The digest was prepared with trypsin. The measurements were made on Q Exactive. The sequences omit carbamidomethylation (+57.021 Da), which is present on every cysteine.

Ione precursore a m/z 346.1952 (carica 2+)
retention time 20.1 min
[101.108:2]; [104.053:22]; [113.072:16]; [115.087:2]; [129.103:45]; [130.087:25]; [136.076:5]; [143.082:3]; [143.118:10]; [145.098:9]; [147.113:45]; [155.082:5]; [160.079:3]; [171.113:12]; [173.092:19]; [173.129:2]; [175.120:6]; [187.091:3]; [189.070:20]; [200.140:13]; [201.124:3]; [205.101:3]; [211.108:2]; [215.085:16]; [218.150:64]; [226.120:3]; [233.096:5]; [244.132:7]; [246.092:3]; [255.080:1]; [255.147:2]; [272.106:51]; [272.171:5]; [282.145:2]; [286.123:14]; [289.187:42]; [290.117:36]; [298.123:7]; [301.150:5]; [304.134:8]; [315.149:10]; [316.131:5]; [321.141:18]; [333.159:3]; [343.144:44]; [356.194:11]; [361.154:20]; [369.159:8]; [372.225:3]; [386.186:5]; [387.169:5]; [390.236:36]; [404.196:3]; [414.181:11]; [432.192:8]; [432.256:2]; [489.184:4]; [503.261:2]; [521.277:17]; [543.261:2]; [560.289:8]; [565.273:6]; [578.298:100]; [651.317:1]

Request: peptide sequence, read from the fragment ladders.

The precursor appears at m/z 346.1952 with charge 2+; its neutral mass is 690.376 Da.

y ladder, read from the C-terminal end, beginning with water plus a proton (19.018):
y1 147.113: +128.095 = K
y2 218.150: +71.037 = A
y3 289.187: +71.037 = A
y4 390.236: +101.049 = T
y5 521.277: +131.041 = M
y6 578.298: +57.021 = G
Difference between MH+ and the last y ion: 113.09 = L/I

IGMTAAK, calculated mass 690.373 Da, is the peptide that was matched. Caveat: nothing in these steps tells L from I.

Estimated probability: 0.99
Identified fragments:
- y1, 147.113
- y2, 218.150
- y3, 289.187
- y4, 390.236
- y5, 521.277
- y6, 578.298
- b2, 171.113
- y1-H2O, 129.103
- y1-NH3, 130.087
- y2-H2O, 200.140
- y2-NH3, 201.124
- y4-H2O, 372.225
- y5-H2O, 503.261
- y6-H2O, 560.289
- a2, 143.118
- int AA-CO, 115.087
- int AA, 143.082
- int TA-CO, 145.098
- int TA-H2O, 155.082
- int TA, 173.092
- int GM, 189.070
- int MT-CO, 205.101
- int MT-H2O, 215.085
- int TAA-H2O, 226.120
- int MT, 233.096
- int TAA, 244.132
- int GMT-H2O, 272.106
- int MTA-H2O, 286.123
- int GMT, 290.117
- int MTA, 304.134
- int GMTA, 361.154
- immonium K, 101.108
- immonium M, 104.053